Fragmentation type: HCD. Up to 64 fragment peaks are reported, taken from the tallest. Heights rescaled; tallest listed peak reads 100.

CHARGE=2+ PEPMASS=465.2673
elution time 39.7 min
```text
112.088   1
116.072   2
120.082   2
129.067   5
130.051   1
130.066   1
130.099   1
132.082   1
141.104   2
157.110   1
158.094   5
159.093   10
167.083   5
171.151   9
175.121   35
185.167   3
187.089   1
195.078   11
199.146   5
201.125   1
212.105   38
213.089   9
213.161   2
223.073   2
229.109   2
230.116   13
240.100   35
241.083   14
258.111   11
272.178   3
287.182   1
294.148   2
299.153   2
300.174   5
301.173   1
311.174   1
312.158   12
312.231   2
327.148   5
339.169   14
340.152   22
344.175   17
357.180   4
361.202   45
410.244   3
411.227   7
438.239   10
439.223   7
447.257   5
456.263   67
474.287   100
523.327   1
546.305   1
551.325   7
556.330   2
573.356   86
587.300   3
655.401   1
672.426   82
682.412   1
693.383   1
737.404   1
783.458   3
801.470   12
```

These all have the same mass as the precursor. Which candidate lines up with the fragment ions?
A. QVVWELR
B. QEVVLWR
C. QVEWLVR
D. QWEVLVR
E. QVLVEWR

B. b and y ions matched in the spectrum: 2 for A, 9 for B, 5 for C, 2 for D and 3 for E.

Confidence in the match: 99%
What each peak is:
112.088: imm R-NH3
157.110: y1-H2O
158.094: y1-NH3
159.093: imm W
171.151: int(VV-CO)
175.121: y1
185.167: int(VL-CO)
199.146: int(VV)
213.161: int(VL)
230.116: a2
240.100: b2-H2O
241.083: b2-NH3
258.111: b2
272.178: int(LW-CO)
287.182: y4 2+
300.174: int(LW)
312.231: int(VVL)
339.169: b3-H2O
340.152: b3-NH3
344.175: y2-NH3
357.180: b3
361.202: y2
438.239: b4-H2O
439.223: b4-NH3
456.263: p-H2O 2+
474.287: y3
551.325: b5-H2O
556.330: y4-NH3
573.356: y4
655.401: y5-NH3
672.426: y5
737.404: b6-H2O
783.458: y6-H2O
801.470: y6